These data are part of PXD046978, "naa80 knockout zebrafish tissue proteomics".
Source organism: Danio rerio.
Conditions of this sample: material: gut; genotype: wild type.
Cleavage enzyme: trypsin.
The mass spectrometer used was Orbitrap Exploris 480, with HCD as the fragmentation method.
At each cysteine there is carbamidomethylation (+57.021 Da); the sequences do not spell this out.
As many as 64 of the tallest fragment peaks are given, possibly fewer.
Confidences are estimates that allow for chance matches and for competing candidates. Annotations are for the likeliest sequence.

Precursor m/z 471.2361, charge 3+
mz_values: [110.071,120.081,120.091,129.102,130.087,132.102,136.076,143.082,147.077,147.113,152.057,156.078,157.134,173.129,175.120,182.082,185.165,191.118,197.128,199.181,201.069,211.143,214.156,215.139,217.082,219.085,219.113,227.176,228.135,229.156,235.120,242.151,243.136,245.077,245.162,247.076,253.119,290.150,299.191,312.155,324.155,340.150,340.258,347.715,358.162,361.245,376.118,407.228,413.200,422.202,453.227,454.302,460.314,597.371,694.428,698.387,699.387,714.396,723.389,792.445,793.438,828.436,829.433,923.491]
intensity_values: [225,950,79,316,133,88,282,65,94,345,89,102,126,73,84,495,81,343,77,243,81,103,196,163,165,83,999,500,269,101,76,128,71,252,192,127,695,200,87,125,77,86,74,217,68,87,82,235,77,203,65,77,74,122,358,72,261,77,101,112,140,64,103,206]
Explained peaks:
imm H: 110.071
y1-18: 129.102
y1-17: 130.087
y1: 147.113
b2: 247.076
y5^2: 299.191
y6^2: 347.715
y3: 361.245
b3: 376.118
y4: 460.314
y5: 597.371
y6: 694.428
y8: 923.491
Proposed peptides:
1. MDEINDPHVTIK | 99%
Chemical formula: C60H98N16O21S | Calculated mass: 1410.6813 Da | Mass error: +3.6 ppm | Organism: Danio rerio | Measured neutral mass: 1410.686 Da